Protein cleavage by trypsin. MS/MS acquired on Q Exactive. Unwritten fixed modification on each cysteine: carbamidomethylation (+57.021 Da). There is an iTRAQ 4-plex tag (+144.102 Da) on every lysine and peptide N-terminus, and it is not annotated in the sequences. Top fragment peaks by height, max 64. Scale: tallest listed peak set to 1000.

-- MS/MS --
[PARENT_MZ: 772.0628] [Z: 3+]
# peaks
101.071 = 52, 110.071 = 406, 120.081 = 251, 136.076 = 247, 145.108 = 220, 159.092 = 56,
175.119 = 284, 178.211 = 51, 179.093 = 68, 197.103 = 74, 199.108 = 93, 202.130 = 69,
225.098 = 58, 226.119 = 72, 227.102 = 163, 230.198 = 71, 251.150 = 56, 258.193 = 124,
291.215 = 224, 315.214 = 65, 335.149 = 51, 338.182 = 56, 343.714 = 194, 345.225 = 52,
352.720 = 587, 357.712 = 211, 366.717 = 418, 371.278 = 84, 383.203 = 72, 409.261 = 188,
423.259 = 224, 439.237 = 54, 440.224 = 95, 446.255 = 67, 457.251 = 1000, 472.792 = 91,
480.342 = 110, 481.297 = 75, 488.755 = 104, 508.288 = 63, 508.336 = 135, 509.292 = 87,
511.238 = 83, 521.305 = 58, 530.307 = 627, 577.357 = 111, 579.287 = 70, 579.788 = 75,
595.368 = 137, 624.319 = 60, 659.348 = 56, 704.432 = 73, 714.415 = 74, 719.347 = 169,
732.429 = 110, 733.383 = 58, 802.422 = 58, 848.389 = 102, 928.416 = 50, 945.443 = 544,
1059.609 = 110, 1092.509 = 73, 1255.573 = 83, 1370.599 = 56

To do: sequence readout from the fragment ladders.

A neutral mass of 2313.167 Da follows from the precursor at m/z 772.0628 with charge 3+.

y fragments, read from the C-terminus, starting with one water and one proton (19.018):
y1 175.119: +156.101 = R
y? 457.251: +282.132 = a stretch that the mass alone does not identify
y? 719.347: +262.096 = a gap (could be D + F, or M + M, in either order)
y? 848.389: +129.042 = E
y? 945.443: +97.054 = P
y? 1092.509: +147.066 = F
y? 1255.573: +163.064 = Y
y? 1370.599: +115.026 = D
From the final y ion to the full peptide (MH+): 943.57 = a stretch that the mass alone does not identify

The b ions, taken from the N-terminus, build up from a proton (1.007):
b1 258.193: +257.186 = L/I with the terminal +144.10
b2 371.278: +113.085 = L/I
b3 508.336: +137.058 = H
b4 595.368: +87.032 = S
b5 732.429: +137.061 = H
b? 1059.609: +327.180 = a stretch that the mass alone does not identify

Joining the ladders at b 732.429 and y 1370.599: 212.15 = a gap (could be L/I + V, in either order)

What the steps support is LLHSH(212.15 Da)DYFPE(262.096 Da)(282.132 Da)R; they leave the rest open. Each L may be isoleucine.

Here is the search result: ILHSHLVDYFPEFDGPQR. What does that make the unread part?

212.15 = LV (calculated 212.152)
262.096 = FD (calculated 262.095)
282.132 = GPQ (calculated 282.133)
Whole peptide: calculated 2313.166 Da, measured 2313.167.

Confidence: secure, 99%
Peak identities: 101.071 imm(Q) | 110.071 imm(H) | 120.081 imm(F) | 136.076 imm(Y) | 145.108 whole tag | 175.119 y1 | 197.103 internal HS-CO | 199.108 internal PE-CO | 225.098 internal HS | 226.119 internal PQ | 227.102 internal PE | 230.198 a1 | 251.150 internal LH | 258.193 b1 | 338.182 internal LHS | 357.712 b5-H2O 2+ | 366.717 b5 2+ | 371.278 b2 | 383.203 y3-NH3 | 423.259 b6 2+ | 440.224 y4-NH3 | 457.251 y4 | 472.792 b7 2+ | 480.342 a3 | 508.336 b3 | 521.305 b8-H2O 2+ | 530.307 b8 2+ | 577.357 b4-H2O | 595.368 b4 | 704.432 a5 | 714.415 b5-H2O | 719.347 y6 | 732.429 b5 | 848.389 y7 | 928.416 y8-NH3 | 945.443 y8 | 1059.609 b8 | 1092.509 y9 | 1255.573 y10 | 1370.599 y11